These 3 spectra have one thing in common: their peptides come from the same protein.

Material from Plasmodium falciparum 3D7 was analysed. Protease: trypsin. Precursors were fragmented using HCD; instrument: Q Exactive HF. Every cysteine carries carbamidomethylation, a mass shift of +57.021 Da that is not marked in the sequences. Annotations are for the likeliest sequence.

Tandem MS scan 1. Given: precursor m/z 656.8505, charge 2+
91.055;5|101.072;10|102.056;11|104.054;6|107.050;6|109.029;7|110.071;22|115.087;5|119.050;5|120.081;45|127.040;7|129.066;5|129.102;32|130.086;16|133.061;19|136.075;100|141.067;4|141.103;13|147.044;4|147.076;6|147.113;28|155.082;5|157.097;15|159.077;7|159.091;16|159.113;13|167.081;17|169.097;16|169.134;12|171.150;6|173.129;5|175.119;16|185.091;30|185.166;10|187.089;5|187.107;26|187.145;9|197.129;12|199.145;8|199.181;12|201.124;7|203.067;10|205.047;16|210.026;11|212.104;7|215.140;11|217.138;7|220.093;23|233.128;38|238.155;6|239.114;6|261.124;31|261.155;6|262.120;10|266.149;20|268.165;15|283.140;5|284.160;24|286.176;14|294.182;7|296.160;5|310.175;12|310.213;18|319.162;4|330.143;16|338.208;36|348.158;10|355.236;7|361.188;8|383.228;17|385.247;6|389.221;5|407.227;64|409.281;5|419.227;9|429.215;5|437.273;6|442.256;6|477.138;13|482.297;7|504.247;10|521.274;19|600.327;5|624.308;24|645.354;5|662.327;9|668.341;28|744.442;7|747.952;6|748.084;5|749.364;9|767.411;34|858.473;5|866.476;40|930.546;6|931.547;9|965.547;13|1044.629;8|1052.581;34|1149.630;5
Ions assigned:
147.11  y1 +K
310.18  y2 +Y
407.23  y3 +P
521.27  y4 +N
668.34  y5 +F
767.41  y6 +V
866.48  y7 +V
965.55  y8 +V
1052.58  y9 +S
1149.63  y10 +P
261.12  b2 +YP
348.16  b3 +S
645.35  b6 +VVV
129.10  y1-H2O
130.09  y1-NH3
389.22  y3-H2O
504.25  y4-NH3
330.14  b3-H2O
429.22  b4-H2O
233.13  a2
266.15  PSV-H2O internal
268.17  SVV-H2O internal
284.16  PSV internal
286.18  SVV internal
361.19  VFN internal
383.23  PSVV internal
385.25  SVVV internal
482.30  PSVVV internal
120.08  imm(F)
136.08  imm(Y)
Plausible peptides:
  YPSVVVFNPYK [very strong]

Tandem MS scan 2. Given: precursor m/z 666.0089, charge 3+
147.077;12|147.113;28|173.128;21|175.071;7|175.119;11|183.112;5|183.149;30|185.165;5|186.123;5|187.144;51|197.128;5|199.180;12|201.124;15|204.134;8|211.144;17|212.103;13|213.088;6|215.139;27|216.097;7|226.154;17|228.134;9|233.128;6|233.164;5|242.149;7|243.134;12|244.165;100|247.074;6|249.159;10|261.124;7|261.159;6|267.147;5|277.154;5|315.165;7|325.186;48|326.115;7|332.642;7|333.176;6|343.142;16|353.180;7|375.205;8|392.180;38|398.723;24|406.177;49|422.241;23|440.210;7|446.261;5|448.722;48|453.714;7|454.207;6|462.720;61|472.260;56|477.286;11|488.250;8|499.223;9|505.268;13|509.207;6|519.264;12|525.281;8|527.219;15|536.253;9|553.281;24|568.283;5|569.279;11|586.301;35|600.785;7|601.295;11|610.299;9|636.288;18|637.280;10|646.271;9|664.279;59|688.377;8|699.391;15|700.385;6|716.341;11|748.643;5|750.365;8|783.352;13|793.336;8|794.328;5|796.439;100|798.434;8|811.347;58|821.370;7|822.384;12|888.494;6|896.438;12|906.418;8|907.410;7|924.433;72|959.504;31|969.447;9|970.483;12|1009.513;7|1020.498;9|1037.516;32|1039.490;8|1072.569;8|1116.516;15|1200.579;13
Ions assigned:
147.11  y1 +K
244.17  y2 +P
375.21  y3 +M
472.26  y4 +P
586.30  y5 +N
699.39  y6 +I
796.44  y7 +P
398.72  y7++
959.50  y8 +Y
175.07  b2 +SS
527.22  b5 +NTH
664.28  b6 +H
332.64  b6++
811.35  b7 +F
406.18  b7++
924.43  b8 +L
462.72  b8++
1037.52  b9 +I
519.26  b9++
1200.58  b10 +Y
226.15  y2-H2O
569.28  y5-NH3
509.21  b5-H2O
646.27  b6-H2O
793.34  b7-H2O
794.33  b7-NH3
906.42  b8-H2O
907.41  b8-NH3
453.71  b8-H2O++
454.21  b8-NH3++
1020.50  b9-NH3
147.08  a2
499.22  a5
636.29  a6
783.35  a7
896.44  a8
183.15  PI-CO internal
211.14  PI internal
212.10  NP internal
216.10  NT internal
228.13  IN internal
233.13  YP-CO internal
233.16  FL-CO internal
249.16  IY-CO internal
261.12  YP internal
261.16  FL internal
277.15  IY internal
325.19  PIN internal
343.14  NPM internal
422.24  PINP internal
488.25  YPIN internal
553.28  PINPM internal
Plausible peptides:
  SSNTHHFLIYPINPMPK [very strong]

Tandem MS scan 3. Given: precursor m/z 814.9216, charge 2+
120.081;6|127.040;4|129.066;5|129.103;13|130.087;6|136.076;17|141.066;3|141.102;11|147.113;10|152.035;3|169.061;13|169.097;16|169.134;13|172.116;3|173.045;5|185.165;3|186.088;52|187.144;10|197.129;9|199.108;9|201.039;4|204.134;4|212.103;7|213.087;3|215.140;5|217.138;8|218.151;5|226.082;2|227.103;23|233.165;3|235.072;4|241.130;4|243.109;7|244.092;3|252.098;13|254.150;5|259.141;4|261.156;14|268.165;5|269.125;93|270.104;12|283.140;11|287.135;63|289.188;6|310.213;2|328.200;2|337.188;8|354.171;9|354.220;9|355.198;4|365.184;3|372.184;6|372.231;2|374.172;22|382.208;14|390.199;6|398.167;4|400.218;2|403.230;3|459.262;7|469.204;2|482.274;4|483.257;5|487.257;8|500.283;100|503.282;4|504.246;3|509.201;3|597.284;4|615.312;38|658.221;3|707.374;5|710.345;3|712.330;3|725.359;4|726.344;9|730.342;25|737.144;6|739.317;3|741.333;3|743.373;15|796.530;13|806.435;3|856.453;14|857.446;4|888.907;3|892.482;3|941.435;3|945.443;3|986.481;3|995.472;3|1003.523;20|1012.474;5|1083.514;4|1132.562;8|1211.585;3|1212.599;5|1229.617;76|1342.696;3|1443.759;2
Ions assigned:
147.11  y1 +K
218.15  y2 +A
289.19  y3 +A
403.23  y4 +N
500.28  y5 +P
615.31  y6 +D
743.37  y7 +Q
856.45  y8 +I
1003.52  y9 +F
1132.56  y10 +E
1229.62  y11 +P
1342.70  y12 +L
1443.76  y13 +T
186.09  b2 +GQ
287.14  b3 +T
400.22  b4 +L
129.10  y1-H2O
130.09  y1-NH3
483.26  y5-NH3
725.36  y7-H2O
726.34  y7-NH3
1212.60  y11-NH3
169.06  b2-NH3
269.13  b3-H2O
382.21  b4-H2O
259.14  a3
187.14  TL-CO internal
197.13  TL-H2O internal
199.11  PE-CO internal
212.10  PN internal
213.09  DP internal
215.14  TL internal
227.10  PE internal
244.09  QD internal
283.14  PNA internal
374.17  PEF internal
398.17  DPNA internal
487.26  LPEF internal
504.25  FIQD internal
730.34  PEFIQD internal
120.08  imm(F)
Plausible peptides:
  GQTLPEFIQDPNAAK [very strong]

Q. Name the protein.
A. Thioredoxin-like mero protein (PF3D7_1104400, Q8IIV8).

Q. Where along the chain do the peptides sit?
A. SSNTHHFLIYPINPMPK (113-129), YPSVVVFNPYK (356-366), GQTLPEFIQDPNAAK (403-417).

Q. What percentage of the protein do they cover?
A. The peptides cover 43 of the 424 residues, i.e. 10%.